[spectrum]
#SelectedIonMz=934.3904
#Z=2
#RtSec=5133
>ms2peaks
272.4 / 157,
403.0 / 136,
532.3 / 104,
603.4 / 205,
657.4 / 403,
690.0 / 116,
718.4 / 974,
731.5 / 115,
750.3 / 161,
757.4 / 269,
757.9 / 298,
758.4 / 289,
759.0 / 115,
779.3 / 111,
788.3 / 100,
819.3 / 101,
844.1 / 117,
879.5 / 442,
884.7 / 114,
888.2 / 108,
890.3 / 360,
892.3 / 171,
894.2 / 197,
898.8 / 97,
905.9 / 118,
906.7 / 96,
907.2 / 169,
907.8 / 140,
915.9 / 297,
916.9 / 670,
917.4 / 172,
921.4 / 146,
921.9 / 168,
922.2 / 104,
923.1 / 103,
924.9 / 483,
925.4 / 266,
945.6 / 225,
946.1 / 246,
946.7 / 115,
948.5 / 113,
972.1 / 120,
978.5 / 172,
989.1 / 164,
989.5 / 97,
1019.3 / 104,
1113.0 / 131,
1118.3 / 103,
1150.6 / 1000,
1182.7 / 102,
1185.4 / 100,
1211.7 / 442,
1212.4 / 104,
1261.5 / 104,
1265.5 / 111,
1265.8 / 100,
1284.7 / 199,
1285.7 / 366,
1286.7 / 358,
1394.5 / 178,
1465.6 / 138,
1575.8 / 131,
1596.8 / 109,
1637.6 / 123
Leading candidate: VMGDAEDGDVEFAEMPR
Estimated confidence: very high
Other possibilities: none in contention
Mods: none
Molecular formula: C77H118N20O30S2
Calculated mass: 1866.7764 Da
Precursor error: -5.4 ppm
Bond coverage: 8 of 16
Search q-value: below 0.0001
Protein: Uncharacterized protein (AB1Y20_016686, A0AB34IAK7)
Measured neutral mass: 1866.766 Da
Order not fixed by the main ion series: V1-M2, G3-A5, E6-D7, G8-D9, F12-A13, E14-M15, P16-R17
Peak assignments: y2 272.4, b4 or y3 403.0, y4 532.3, y5 or b6 603.4, b7 718.4, y6 750.3, b8-18 757.4, y15^2+ 819.3, y7 879.5, b9 890.3, prec-18^2+ 924.9, y8 978.5, b10 989.5, b11 1118.3, y10 1150.6, b12 or y11 1265.5, y12 1394.5, b14 or y13 1465.6, b15 1596.8, y15 1637.6

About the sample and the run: Sample: Prymnesium parvum. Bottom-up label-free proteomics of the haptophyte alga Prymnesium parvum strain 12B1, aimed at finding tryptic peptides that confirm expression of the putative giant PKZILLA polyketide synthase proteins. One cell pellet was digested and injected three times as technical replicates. The sample: strain: 12B1; material: lyophilized cell pellet; extract: tryptic peptides (urea/SDS lysate). The digesting enzyme was trypsin. Note that the data were acquired on Orbitrap Fusion with CID fragmentation. Fragment masses are of low resolution, good to about 0.5 m/z.